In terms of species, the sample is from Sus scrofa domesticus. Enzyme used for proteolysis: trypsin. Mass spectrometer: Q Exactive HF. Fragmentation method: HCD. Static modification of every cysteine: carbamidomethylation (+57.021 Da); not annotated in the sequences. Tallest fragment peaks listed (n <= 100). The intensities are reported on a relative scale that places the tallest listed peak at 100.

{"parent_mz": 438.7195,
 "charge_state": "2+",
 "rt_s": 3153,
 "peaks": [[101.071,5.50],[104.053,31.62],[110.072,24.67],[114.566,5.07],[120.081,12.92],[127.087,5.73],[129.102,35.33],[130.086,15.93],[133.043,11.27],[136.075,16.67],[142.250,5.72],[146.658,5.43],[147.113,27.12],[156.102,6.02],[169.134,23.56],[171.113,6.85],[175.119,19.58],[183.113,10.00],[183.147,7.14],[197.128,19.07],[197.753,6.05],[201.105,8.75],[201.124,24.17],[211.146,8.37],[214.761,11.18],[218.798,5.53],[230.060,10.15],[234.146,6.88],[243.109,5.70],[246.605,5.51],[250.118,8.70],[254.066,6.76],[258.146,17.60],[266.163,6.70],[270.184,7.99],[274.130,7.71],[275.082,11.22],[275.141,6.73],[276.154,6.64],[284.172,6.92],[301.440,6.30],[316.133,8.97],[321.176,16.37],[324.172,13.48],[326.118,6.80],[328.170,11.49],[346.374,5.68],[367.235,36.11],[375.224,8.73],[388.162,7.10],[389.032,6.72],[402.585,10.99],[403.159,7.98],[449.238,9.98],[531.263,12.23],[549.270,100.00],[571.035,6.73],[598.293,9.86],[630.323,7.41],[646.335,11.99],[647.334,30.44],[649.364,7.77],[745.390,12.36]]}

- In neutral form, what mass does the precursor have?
  That works out to 875.424 Da: (m/z − 1.00728) × 2.

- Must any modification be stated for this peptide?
  No, nothing to report.

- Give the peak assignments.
  M immonium	104.053
y1-H2O	129.102
y1-NH3	130.086
y1	147.113
a2	201.105
y2	234.146
y5++	275.141
int. PMS	316.133
y3	321.176
b3	328.170
y5-H2O	531.263
y5	549.270
y6-H2O	630.323
y7	745.390

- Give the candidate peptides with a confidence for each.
  MPVPMSSK (95%)

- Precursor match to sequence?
  The calculated value is m/z 438.7195, and the resulting error is -0.1 ppm.